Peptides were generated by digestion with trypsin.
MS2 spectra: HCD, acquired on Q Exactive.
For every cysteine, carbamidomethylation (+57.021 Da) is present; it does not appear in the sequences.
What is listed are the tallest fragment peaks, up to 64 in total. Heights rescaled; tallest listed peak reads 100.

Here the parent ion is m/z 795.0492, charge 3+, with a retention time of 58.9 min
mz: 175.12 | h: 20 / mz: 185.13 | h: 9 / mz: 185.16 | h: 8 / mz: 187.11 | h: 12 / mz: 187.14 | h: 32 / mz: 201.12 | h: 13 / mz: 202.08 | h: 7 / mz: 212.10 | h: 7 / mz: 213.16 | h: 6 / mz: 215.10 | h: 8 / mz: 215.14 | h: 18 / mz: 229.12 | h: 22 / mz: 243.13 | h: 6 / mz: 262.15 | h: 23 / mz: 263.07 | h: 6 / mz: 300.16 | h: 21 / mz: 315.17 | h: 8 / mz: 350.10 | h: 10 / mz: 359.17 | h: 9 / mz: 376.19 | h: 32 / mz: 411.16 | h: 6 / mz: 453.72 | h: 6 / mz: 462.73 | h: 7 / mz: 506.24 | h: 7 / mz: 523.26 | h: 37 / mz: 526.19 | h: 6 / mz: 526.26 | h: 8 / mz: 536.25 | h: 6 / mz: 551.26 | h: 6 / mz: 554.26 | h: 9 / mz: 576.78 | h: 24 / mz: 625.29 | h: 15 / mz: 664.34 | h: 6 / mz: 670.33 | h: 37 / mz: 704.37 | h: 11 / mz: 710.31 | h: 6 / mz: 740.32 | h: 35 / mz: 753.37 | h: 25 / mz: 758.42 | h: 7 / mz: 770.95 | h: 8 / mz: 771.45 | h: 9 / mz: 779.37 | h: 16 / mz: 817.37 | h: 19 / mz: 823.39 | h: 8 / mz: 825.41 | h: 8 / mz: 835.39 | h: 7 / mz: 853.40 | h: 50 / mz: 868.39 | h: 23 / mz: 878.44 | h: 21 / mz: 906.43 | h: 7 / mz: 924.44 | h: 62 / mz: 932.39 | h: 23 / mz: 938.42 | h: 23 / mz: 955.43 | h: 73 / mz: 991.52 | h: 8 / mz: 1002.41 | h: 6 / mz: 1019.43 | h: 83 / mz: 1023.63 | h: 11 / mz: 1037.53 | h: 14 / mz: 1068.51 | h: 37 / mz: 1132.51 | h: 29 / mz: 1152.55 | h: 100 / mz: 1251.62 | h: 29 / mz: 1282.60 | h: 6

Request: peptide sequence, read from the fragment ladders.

The precursor ion at m/z 795.0492 carries charge 3+, so its neutral mass is 2382.126 Da.

Start at 19.018 (water plus a proton) and follow the y series from the C-terminus:
y1 175.12: +156.10 = R
y2 262.15: +87.03 = S
y3 376.19: +114.04 = N
y4 523.26: +147.07 = F
y5 670.33: +147.07 = F
y6 817.37: +147.04 = M(+15.99)
y7 932.39: +115.02 = D
y8 1019.43: +87.04 = S
y9 1132.51: +113.08 = L/I
Difference between MH+ and the last y ion: 1250.62 = a gap (residues unknown)

We read the b series from the N-terminus, starting from a proton (1.007):
b2 215.14: +214.13 = a gap that may be L/I + T (this step gives no order)
b 554.26: +339.12 = a gap (residues unknown)
b 625.29: +71.03 = A
b 740.32: +115.03 = D
b 853.40: +113.08 = L/I
b 924.44: +71.04 = A
b 1037.53: +113.09 = L/I
b 1152.55: +115.02 = D
b 1251.62: +99.07 = V

Result: {214.13}{339.12}ADLALDVLSDM[+15.9949]FFNSR, incomplete where a mass is shown. Mass does not tell L from I, so L stands for either.

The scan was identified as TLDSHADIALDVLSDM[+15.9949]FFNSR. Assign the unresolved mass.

Gap 214.13 -> TL (214.132)
Gap 339.12 -> DSH (339.118)
Its calculated mass is 2382.116 Da, and the precursor gives 2382.126.

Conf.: 99%
Assigned peaks: {"175.12": "y_1", "185.13": "int. IA", "185.16": "int. VL-CO", "187.11": "int. DV-CO", "187.14": "a_2", "201.12": "int. LS", "202.08": "int. NS", "213.16": "int. VL", "215.10": "int. DV", "215.14": "b_2", "229.12": "int. LD", "262.15": "y_2", "263.07": "int. DM[+15.9949]", "300.16": "int. ADI", "350.10": "int. SDM[+15.9949]", "359.17": "y_3-NH3", "376.19": "y_3", "411.16": "int. DSHA", "453.72": "b_9-H2O^2", "462.73": "b_9^2", "506.24": "y_4-NH3", "523.26": "y_4", "526.26": "a_5", "536.25": "b_5-H2O", "554.26": "b_5", "576.78": "b_11^2", "625.29": "b_6", "670.33": "y_5", "740.32": "b_7", "753.37": "y_6-CH4SO", "817.37": "y_6", "825.41": "a_8", "835.39": "b_8-H2O", "853.40": "b_8", "868.39": "y_7-CH4SO", "906.43": "b_9-H2O", "924.44": "b_9", "932.39": "y_7", "955.43": "y_8-CH4SO", "1019.43": "y_8", "1037.53": "b_10", "1068.51": "y_9-CH4SO", "1132.51": "y_9", "1152.55": "b_11", "1251.62": "b_12", "1282.60": "y_11-CH4SO"}